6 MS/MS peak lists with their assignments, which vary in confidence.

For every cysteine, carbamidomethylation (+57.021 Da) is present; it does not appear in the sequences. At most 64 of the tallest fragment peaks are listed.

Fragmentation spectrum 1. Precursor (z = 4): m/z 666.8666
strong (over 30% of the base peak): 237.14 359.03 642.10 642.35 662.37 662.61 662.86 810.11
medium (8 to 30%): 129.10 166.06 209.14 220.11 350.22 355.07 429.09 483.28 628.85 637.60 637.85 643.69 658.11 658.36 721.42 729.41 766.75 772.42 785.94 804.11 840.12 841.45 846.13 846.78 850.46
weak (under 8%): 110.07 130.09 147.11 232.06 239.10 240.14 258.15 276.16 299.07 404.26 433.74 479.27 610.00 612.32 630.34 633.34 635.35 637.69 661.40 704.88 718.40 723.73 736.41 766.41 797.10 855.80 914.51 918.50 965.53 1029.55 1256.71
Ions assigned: 147.11 (y1) | 276.16 (y2) | 404.26 (y3) | 661.40 (y5) | 918.50 (y7) | 1256.71 (y10) | 628.85 (y10^2) | 721.42 (y12^2) | 785.94 (y13^2) | 850.46 (y14^2) | 914.51 (y15^2) | 610.00 (y15^3) | 643.69 (y16^3) | 1029.55 (y17^2) | 729.41 (y18^3) | 772.42 (y19^3) | 810.11 (y20^3) | 855.80 (y21^3) | 642.10 (y21^4) | 237.14 (b2) | 350.22 (b3) | 479.27 (b4) | 240.14 (b4^2) | 736.41 (b6) | 483.28 (b8^2) | 612.32 (b10^2) | 704.88 (b12^2) | 797.10 (b20^3) | 840.12 (b21^3) | 129.10 (y1-H2O) | 130.09 (y1-NH3) | 258.15 (y2-H2O) | 841.45 (y14-H2O^2) | 718.40 (b6-H2O) | 209.14 (a2) | 662.37 (precursor-H2O^4) | 662.61 (precursor-NH3^4) | 110.07 (imm H) | 642.35 (y21^4+i) | 662.86 (precursor-NH3^4+i)
Candidates, best first:
- VHLEKETKEEGKPLQQEKEKEK (confidence 99%)

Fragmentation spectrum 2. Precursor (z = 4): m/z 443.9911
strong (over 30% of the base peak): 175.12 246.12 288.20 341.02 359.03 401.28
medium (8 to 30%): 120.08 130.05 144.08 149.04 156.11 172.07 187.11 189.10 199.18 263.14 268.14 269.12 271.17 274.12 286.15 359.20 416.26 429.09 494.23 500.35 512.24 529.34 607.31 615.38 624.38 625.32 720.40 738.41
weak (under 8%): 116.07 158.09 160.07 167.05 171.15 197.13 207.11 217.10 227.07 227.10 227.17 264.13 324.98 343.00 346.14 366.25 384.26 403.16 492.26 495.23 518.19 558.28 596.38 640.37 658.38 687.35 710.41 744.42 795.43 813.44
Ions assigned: 175.12 (y1) | 288.20 (y2) | 401.28 (y3) | 500.35 (y4) | 615.38 (y5) | 744.42 (y6) | 286.15 (b2) | 512.24 (b4) | 625.32 (b5) | 738.41 (b6) | 795.43 (b7) | 158.09 (y1-NH3) | 271.17 (y2-NH3) | 384.26 (y3-NH3) | 813.44 (y14-H2O^2) | 268.14 (b2-H2O) | 269.12 (b2-NH3) | 494.23 (b4-H2O) | 607.31 (b5-H2O) | 720.40 (b6-H2O) | 710.41 (a6) | 199.18 (internal-LL-CO) | 227.10 (internal-PE) | 227.17 (internal-LL) | 120.08 (imm F)
Candidates, best first:
- ERPELLGSFEDVLIR (confidence 99%)

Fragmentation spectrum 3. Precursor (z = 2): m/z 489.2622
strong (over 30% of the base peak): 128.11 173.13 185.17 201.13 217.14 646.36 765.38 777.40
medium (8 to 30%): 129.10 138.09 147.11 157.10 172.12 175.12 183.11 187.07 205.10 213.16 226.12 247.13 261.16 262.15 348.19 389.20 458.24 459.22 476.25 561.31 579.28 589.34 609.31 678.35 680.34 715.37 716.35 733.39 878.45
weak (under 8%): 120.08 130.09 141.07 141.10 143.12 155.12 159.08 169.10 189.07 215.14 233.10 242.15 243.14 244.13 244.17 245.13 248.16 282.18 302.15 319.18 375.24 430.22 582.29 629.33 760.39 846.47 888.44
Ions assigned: 147.11 (y1) | 261.16 (y2) | 348.19 (y3) | 476.25 (y4) | 589.34 (y5) | 646.36 (y6) | 777.40 (y7) | 389.20 (y7^2) | 878.45 (y8) | 201.13 (b2) | 129.10 (y1-H2O) | 130.09 (y1-NH3) | 244.13 (y2-NH3) | 458.24 (y4-H2O) | 459.22 (y4-NH3) | 629.33 (y6-NH3) | 183.11 (b2-H2O) | 173.13 (a2) | 189.07 (internal-MG) | 205.10 (internal-TM-CO) | 233.10 (internal-TM) | 242.15 (internal-LQ) | 302.15 (internal-MGL) | 430.22 (internal-MGLQ)
Candidates, best first:
- VTMGLQSNK (confidence 99%)

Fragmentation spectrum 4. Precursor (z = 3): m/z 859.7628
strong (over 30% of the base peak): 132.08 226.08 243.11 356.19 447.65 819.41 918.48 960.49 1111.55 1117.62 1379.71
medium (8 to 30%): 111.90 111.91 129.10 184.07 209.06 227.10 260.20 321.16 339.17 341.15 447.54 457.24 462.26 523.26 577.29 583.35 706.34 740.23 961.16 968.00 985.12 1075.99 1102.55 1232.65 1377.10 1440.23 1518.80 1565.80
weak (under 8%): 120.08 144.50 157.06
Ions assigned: 918.48 (y8) | 1379.71 (y12) | 129.10 (y1-H2O) | 120.08 (imm F)
Candidates, best first:
- AVAM(ox)MHQERKFNLSVIEDPSMK (confidence 20%)
- AVAMM(ox)HQERKFNLSVIEDPSMK (confidence 15%)
- AVAMMHQERKFNLSVIEDPSM(ox)K (confidence 15%)

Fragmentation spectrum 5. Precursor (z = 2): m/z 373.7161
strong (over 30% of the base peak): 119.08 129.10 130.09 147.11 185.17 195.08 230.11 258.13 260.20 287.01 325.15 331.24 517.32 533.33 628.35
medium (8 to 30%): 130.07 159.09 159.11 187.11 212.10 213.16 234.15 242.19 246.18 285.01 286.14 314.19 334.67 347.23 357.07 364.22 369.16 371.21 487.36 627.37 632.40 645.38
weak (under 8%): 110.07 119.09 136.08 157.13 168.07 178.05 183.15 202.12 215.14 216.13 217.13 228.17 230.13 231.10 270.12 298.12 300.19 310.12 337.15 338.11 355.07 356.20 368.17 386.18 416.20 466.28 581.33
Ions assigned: 147.11 (y1) | 260.20 (y2) | 331.24 (y3) | 517.32 (y4) | 645.38 (y5) | 230.11 (b2) | 416.20 (b3) | 129.10 (y1-H2O) | 130.09 (y1-NH3) | 242.19 (y2-H2O) | 628.35 (y5-NH3) | 212.10 (b2-H2O) | 202.12 (a2) | 371.21 (internal-WAL) | 386.18 (internal-QWA) | 159.09 (imm W)
Candidates, best first:
- TQWALK (confidence 99%)

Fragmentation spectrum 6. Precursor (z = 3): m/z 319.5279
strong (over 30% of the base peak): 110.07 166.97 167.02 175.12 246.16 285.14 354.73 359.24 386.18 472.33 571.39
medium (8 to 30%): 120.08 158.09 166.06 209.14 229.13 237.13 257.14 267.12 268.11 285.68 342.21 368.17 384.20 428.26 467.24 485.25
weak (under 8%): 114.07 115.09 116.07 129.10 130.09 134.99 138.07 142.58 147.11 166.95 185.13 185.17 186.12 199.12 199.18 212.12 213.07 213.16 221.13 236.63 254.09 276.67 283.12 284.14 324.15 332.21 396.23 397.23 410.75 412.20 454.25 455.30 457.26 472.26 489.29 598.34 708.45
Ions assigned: 175.12 (y1) | 246.16 (y2) | 359.24 (y3) | 472.33 (y4) | 571.39 (y5) | 708.45 (y6) | 354.73 (y6^2) | 428.26 (y7^2) | 386.18 (b3) | 485.25 (b4) | 598.34 (b5) | 158.09 (y1-NH3) | 229.13 (y2-NH3) | 342.21 (y3-NH3) | 455.30 (y4-NH3) | 368.17 (b3-H2O) | 467.24 (b4-H2O) | 221.13 (a2) | 457.26 (a4) | 185.13 (internal-LA) | 185.17 (internal-VL-CO) | 209.14 (internal-HV-CO) | 213.16 (internal-VL) | 237.13 (internal-HV) | 257.14 (internal-FH-CO) | 285.14 (internal-FH) | 384.20 (internal-FHV) | 110.07 (imm H) | 120.08 (imm F)
Candidates, best first:
- TFHVLLAR (confidence 99%)

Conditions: The sample was sourced from Homo sapiens. Proteins were proteolysed with trypsin. Precursors were fragmented using HCD.